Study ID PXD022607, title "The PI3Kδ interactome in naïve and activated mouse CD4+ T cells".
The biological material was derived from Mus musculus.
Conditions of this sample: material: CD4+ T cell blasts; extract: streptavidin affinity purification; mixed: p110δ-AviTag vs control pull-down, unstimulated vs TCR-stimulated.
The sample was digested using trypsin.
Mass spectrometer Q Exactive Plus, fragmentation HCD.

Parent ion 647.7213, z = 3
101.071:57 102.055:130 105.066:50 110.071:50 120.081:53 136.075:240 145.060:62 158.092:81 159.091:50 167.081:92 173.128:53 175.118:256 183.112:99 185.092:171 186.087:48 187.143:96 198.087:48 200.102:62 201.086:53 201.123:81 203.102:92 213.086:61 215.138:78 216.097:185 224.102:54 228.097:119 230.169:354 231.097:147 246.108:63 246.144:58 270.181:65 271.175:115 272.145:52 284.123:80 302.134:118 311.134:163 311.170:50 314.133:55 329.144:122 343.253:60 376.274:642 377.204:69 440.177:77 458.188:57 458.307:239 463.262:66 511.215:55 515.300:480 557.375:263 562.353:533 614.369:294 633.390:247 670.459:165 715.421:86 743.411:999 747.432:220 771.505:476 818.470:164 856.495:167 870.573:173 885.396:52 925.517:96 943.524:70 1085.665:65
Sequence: [TMT6plex]-IGDVEISQVTIVGIIR
Probability: 0.99
Modified residues: a TMT 6/10/11-plex tag on the N-terminus; Precursor error: -4.6 ppm; Intensity explained: 55%; Bond coverage: 12 of 15; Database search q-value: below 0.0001
Identified fragments: 743.411 is b5 | 515.300 is b3 | 771.505 is y7 | 230.169 is tag ion | 614.369 is b4 | 557.375 is y5 | 175.118 is y1 | 458.307 is y4 | 216.097 is internal SQ | 870.573 is y8 | 856.495 is b6 | 670.459 is y6 | 102.055 is E immonium | 271.175 is y2-NH3 | 183.112 is internal IS-H2O | 187.143 is internal TI-CO | 925.517 is b7-H2O | 715.421 is a5 | 201.123 is internal IS | 158.092 is y1-NH3 | 215.138 is internal TI | 943.524 is b7 | 270.181 is internal IVG | 1085.665 is y10 | 343.253 is b1 | 101.071 is Q immonium | 173.128 is internal IS-CO | 198.087 is internal SQ-H2O